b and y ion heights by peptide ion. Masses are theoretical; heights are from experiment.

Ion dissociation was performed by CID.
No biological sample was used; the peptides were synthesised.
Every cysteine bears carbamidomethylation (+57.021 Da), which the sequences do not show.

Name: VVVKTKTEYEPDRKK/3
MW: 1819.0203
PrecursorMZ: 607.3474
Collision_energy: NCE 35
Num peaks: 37
199.144 10 b2+
216.158 1 y3++
275.208 1 y2+
298.213 3 b3+
322.198 10 y5++
328.229 1 b6++
386.719 1 y6++
426.307 5 b4+
431.309 11 y3+
443.274 2 b8++
468.251 8 y7++
527.355 5 b5+
532.772 1 y8++
546.336 3 y4+
583.296 7 y9++
589.327 22 b10++
637.853 1 b11++
643.389 39 y5+
647.344 5 y10++
655.450 3 b6+
695.367 16 b12++
697.867 41 y11++
756.498 1 b7+
761.915 37 y12++
772.431 8 y6+
773.417 6 b13++
811.449 100 y13++
837.465 35 b14++
860.983 6 y14++
885.540 6 b8+
935.495 6 y7+
1048.604 1 b9+
1064.537 1 y8+
1165.585 1 y9+
1177.646 4 b10+
1293.680 1 y10+
1389.726 1 b12+

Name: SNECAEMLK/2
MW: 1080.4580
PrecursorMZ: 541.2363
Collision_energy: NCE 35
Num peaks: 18
202.082 33 b2+
260.197 16 y2+
296.162 1 y5++
331.125 32 b3+
376.177 2 y6++
391.237 39 y3+
440.699 20 y7++
491.155 12 b4+
497.720 10 y8++
520.280 37 y4+
562.193 10 b5+
591.317 43 y5+
691.235 12 b6+
751.348 69 y6+
822.276 11 b7+
880.390 100 y7+
935.360 24 b8+
994.433 1 y8+

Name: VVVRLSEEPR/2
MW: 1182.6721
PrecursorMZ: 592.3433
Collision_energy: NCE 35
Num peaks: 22
175.119 12 y1+
199.144 2 b2+
272.172 68 y2+
284.202 6 b5++
298.213 3 b3+
309.148 1 y5++
392.240 7 b7++
401.214 12 y3+
454.314 13 b4+
493.275 12 y8++
505.287 12 b9++
530.257 9 y4+
567.398 12 b5+
617.289 16 y5+
654.430 8 b6+
730.373 11 y6+
783.472 31 b7+
886.474 3 y7+
912.515 100 b8+
985.543 2 y8+
1009.568 23 b9+
1084.611 1 y9+

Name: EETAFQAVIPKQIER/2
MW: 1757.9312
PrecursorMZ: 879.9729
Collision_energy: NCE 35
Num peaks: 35
259.092 1 b2+
304.162 1 y2+
360.140 1 b3+
417.246 2 y3+
431.177 2 b4+
442.272 1 y7++
491.806 1 y8++
527.324 2 y9++
545.304 3 y4+
578.246 2 b5+
591.354 2 y10++
607.824 1 b11++
664.888 7 y11++
673.399 3 y5+
700.406 4 y12++
706.304 2 b6+
728.396 1 b13++
750.930 14 y13++
770.452 100 y6+
777.341 5 b7+
815.452 5 y14++
883.536 4 y7+
982.604 28 y8+
989.494 7 b9+
1053.641 32 y9+
1086.547 1 b10+
1181.700 17 y10+
1214.642 1 b11+
1328.769 6 y11+
1342.700 1 b12+
1399.806 1 y12+
1455.784 1 b13+
1500.853 1 y13+
1584.827 2 b14+
1629.896 1 y14+

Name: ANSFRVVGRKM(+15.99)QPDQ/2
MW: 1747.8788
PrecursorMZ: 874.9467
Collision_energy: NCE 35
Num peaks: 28
359.156 1 y3+
416.227 1 b8++
487.215 1 y4+
488.237 1 y8++
494.278 1 b9++
558.325 1 b10++
576.289 1 b5+
587.306 1 y10++
631.843 1 b11++
634.250 1 y5+
665.356 1 y11++
675.357 1 b6+
695.872 2 b12++
738.891 1 y12++
744.399 1 b13++
762.345 2 y6+
774.426 1 b7+
782.407 1 y13++
801.912 100 b14++
831.447 1 b8+
839.428 1 y14++
918.446 1 y7+
975.468 1 y8+
987.548 1 b9+
1074.536 1 y9+
1115.643 1 b10+
1173.604 1 y10+
1262.679 1 b11+

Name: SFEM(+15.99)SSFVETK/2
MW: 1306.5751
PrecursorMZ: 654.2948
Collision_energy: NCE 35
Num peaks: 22
235.108 17 b2+
248.160 24 y2+
312.174 1 y5++
364.150 14 b3+
377.203 54 y3+
399.206 3 y7++
472.723 7 y8++
476.271 44 y4+
511.186 29 b4+
537.245 100 y9++
598.218 25 b5+
610.779 26 y10++
623.340 44 y5+
685.250 7 b6+
710.372 41 y6+
797.404 83 y7+
832.318 14 b7+
931.387 36 b8+
944.439 67 y8+
1060.429 32 b9+
1073.482 73 y9+
1161.477 14 b10+